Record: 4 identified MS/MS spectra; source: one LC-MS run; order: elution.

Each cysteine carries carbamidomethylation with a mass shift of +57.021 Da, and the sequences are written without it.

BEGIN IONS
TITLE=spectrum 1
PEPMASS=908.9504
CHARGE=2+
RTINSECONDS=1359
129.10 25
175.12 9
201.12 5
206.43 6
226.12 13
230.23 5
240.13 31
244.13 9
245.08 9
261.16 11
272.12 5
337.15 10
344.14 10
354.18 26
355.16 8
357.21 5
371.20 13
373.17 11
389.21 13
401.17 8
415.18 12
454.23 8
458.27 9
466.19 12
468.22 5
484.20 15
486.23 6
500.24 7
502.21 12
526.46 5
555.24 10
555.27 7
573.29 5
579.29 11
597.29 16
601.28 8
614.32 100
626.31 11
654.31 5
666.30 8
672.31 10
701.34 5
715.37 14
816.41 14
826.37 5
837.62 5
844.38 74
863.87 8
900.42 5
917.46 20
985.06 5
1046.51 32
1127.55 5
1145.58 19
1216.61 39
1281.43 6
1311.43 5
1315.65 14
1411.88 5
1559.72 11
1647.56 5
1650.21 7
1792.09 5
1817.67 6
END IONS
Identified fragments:
m/z 129.10: y1-H2O+
m/z 226.12: int PQ
m/z 240.13: b2-H2O+
m/z 244.13: y2-NH3+
m/z 245.08: int DE
m/z 261.16: y2+
m/z 344.14: int DEV
m/z 354.18: int PQQ
m/z 355.16: b3-H2O+
m/z 371.20: y3-H2O+
m/z 373.17: b3+
m/z 389.21: y3+
m/z 415.18: int DEVA
m/z 468.22: int PQQN
m/z 484.20: b4-H2O+
m/z 500.24: y4-NH3+
m/z 502.21: b4+
m/z 573.29: y10++
m/z 597.29: y5-NH3+
m/z 601.28: b5+
m/z 614.32: y5+
m/z 654.31: b6-H2O+
m/z 672.31: b6+
m/z 715.37: y6+
m/z 816.41: y7+
m/z 900.42: b8+
m/z 917.46: y8+
m/z 1046.51: y9+
m/z 1127.55: y10-H2O+
m/z 1145.58: y10+
m/z 1216.61: y11+
m/z 1559.72: y14+
What it could be:
  EKDEVAVETTTPQQNK | 0.99
Monoisotopic mass: 1815.8850 Da | Share of listed intensity explained: 64% | Cleavages seen: 12 of 15

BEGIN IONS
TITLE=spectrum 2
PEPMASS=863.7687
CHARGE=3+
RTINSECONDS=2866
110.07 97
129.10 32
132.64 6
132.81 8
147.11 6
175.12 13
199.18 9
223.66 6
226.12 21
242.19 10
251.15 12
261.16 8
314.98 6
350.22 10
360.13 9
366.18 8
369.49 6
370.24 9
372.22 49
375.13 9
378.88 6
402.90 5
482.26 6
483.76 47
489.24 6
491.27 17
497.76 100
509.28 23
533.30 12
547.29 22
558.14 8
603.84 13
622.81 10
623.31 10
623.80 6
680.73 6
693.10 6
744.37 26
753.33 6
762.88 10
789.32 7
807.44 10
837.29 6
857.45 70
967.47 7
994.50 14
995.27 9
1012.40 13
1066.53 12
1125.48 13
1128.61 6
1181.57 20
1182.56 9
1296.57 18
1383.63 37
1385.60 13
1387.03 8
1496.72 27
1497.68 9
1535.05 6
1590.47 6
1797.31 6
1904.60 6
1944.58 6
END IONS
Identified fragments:
m/z 110.07: H immonium
m/z 129.10: y1-H2O+
m/z 147.11: y1+
m/z 226.12: int PQ
m/z 242.19: b2+
m/z 251.15: int LH
m/z 350.22: int LHV
m/z 360.13: int CAQ
m/z 366.18: int DLH
m/z 370.24: b3+
m/z 372.22: y3+
m/z 375.13: int CVD
m/z 489.24: b8-NH3++
m/z 491.27: y4-H2O+
m/z 497.76: b8++
m/z 509.28: y4+
m/z 547.29: b9++
m/z 603.84: b10++
m/z 744.37: b6+
m/z 807.44: y7+
m/z 857.45: b7+
m/z 967.47: y8+
m/z 1181.57: y10+
m/z 1383.63: y12+
m/z 1496.72: y13+
What it could be:
  KLQCVDLHVISN[Deamidated]DVCAQVHPQK | 0.99
Monoisotopic mass: 2588.2839 Da | Share of listed intensity explained: 64% | Cleavages seen: 13 of 21

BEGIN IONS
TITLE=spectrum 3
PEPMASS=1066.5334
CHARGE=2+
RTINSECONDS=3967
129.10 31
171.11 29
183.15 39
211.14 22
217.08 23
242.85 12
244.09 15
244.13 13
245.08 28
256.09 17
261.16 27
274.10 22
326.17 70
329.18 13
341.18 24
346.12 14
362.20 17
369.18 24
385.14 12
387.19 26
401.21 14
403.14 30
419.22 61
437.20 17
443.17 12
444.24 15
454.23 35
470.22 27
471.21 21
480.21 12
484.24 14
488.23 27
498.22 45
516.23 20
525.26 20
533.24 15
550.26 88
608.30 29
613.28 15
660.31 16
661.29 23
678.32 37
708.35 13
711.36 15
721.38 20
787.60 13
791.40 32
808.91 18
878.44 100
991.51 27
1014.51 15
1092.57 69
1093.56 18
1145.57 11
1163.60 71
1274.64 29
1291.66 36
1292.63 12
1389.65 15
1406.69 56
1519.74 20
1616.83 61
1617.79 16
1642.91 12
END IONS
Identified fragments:
m/z 129.10: y1-H2O+
m/z 171.11: b2+
m/z 183.15: int PL-CO
m/z 211.14: int PL
m/z 217.08: int TD
m/z 244.09: int DQ
m/z 244.13: y2-NH3+
m/z 245.08: int DQ[Deamidated]
m/z 256.09: int GTD-H2O
m/z 261.16: y2+
m/z 274.10: int GTD
m/z 326.17: int PLD
m/z 329.18: int SLQ
m/z 346.12: int TDQ[Deamidated]
m/z 362.20: y3+
m/z 369.18: b4-H2O+
m/z 387.19: b4+
m/z 401.21: y4-H2O+
m/z 403.14: int GTDQ[Deamidated]
m/z 419.22: y4+
m/z 443.17: int TDQ[Deamidated]P
m/z 454.23: int PLDQ
m/z 488.23: a5+
m/z 498.22: b5-H2O+
m/z 516.23: b5+
m/z 525.26: int PLDQA
m/z 533.24: y5-NH3+
m/z 550.26: y5+
m/z 613.28: b6+
m/z 660.31: y6-H2O+
m/z 661.29: y6-NH3+
m/z 678.32: y6+
m/z 708.35: b7-H2O+
m/z 791.40: y7+
m/z 808.91: y15++
m/z 878.44: y8+
m/z 991.51: y9+
m/z 1092.57: y10+
m/z 1163.60: y11+
m/z 1274.64: y12-NH3+
m/z 1291.66: y12+
m/z 1389.65: y13-NH3+
m/z 1406.69: y13+
m/z 1616.83: y15+
What it could be:
  LGTDQ[Deamidated]PLDQATISLQMGTNK | 0.99
Monoisotopic mass: 2131.0467 Da | Share of listed intensity explained: 81% | Cleavages seen: 16 of 19

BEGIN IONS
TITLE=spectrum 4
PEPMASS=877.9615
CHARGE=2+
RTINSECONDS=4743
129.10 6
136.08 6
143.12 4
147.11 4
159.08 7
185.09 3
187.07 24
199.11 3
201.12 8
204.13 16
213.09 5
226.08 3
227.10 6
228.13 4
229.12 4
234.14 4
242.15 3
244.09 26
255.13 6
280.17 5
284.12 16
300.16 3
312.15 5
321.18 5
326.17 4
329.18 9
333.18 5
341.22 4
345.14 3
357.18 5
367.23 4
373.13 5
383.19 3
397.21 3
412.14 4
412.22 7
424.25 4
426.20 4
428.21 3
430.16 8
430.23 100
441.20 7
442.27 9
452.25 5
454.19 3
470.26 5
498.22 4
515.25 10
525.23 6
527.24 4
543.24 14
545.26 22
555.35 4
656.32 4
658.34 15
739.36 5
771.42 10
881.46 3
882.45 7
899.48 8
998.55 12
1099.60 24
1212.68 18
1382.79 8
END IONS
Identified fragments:
m/z 129.10: y1-H2O+
m/z 147.11: y1+
m/z 159.08: a2+
m/z 185.09: int DP-CO
m/z 187.07: b2+
m/z 199.11: int PE-CO
m/z 201.12: int TV
m/z 204.13: y2+
m/z 213.09: int DP
m/z 226.08: b3-H2O+
m/z 227.10: int PE
m/z 228.13: int VQ
m/z 229.12: int LD
m/z 242.15: int QI
m/z 244.09: b3+
m/z 284.12: int PEG
m/z 300.16: int EGL
m/z 326.17: int LDP
m/z 329.18: int TVQ
m/z 333.18: y3+
m/z 341.22: int VQI
m/z 345.14: a4+
m/z 357.18: int GEGL
m/z 373.13: b4+
m/z 412.14: b5-H2O+
m/z 412.22: y4-H2O+
m/z 430.16: b5+
m/z 430.23: y4+
m/z 442.27: int LTVQ
m/z 470.26: int QILD
m/z 515.25: a6+
m/z 525.23: b6-H2O+
m/z 527.24: y5-H2O+
m/z 543.24: b6+
m/z 545.26: y5+
m/z 656.32: b7+
m/z 658.34: y6+
m/z 739.36: b8-H2O+
m/z 771.42: y7+
m/z 882.45: y8-NH3+
m/z 899.48: y8+
m/z 998.55: y9+
m/z 1099.60: y10+
m/z 1212.68: y11+
m/z 1382.79: y13+
What it could be:
  DAGEGLLTVQILDPEGK | 0.99
Monoisotopic mass: 1753.9098 Da | Share of listed intensity explained: 85% | Cleavages seen: 15 of 16

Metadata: The sample analysed here came from Homo sapiens. Sample details: clinical group: histologically normal; time: adult; material: prostate; extract: basic reversed-phase peptide fractionation; method: basic reversed-phase fractionation, LTQ Orbitrap Elite; fraction: 09. Enzymatic digestion was performed using trypsin. Ion dissociation was performed by HCD.